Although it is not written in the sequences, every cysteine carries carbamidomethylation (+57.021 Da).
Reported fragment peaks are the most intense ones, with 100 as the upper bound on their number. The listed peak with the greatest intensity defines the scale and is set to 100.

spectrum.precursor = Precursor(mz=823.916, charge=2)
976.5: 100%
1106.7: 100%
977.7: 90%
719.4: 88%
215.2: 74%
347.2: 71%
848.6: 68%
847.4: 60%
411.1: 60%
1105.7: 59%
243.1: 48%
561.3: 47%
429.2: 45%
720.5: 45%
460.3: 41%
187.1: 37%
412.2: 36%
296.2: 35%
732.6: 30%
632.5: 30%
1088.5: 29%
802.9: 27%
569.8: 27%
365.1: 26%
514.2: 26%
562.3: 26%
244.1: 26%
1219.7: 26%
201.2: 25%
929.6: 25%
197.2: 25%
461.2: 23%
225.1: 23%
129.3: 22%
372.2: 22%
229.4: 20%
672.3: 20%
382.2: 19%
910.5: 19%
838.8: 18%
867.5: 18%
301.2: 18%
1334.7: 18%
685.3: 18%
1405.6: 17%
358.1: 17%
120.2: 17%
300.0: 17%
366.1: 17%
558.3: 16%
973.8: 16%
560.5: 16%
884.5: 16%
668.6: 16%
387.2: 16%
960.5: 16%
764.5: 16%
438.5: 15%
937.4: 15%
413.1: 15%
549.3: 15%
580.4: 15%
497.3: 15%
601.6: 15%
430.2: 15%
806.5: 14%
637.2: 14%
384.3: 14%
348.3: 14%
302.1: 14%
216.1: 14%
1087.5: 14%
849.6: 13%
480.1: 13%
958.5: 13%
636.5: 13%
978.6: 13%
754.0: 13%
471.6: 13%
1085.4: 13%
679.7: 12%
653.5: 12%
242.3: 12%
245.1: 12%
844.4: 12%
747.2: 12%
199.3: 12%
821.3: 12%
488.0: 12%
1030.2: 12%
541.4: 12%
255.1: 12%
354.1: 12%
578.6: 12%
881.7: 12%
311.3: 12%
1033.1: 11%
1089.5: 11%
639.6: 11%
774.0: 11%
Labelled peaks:
y(3) 347.2
y(4) 460.3
y(5) 561.3
y(6) 632.5
y(7) 719.4
y(8) 847.4
y(9) 976.5
y(10) 1105.7
b(2) 243.1
b(4) 429.2
y(9)-18 958.5
y(10)-18 1087.5
y(10)-17 1088.5
b(2)-18 225.1
b(3)-18 296.2
b(4)-18 411.1
b(8)-18 910.5
a(2) 215.2
a(5) 514.2
b(4) M+1 430.2
y(7) M+1 720.5
y(10)-17 M+1 1089.5
Sequences that fit: {"ELADLEEQSATITAR": 0.99}
PTMs: none
Elemental formula: C68H115N19O28
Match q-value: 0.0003
Protein match: Chaperone protein ClpB (clpB, B7L2I0)
Location: 448-462
Observed mass: 1645.817 Da
Order not shown by the fragments: E1-L2, A3-D4, T13-R15

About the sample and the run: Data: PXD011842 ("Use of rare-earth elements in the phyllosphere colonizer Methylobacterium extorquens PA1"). The analysed material came from Methylorubrum extorquens PA1. The sample: strain: PA1; material: bacterial cells. Proteins were subjected to digestion with trypsin. How were the spectra acquired? On Orbitrap Fusion, using HCD. Fragment masses are of low resolution, good to about 0.5 m/z.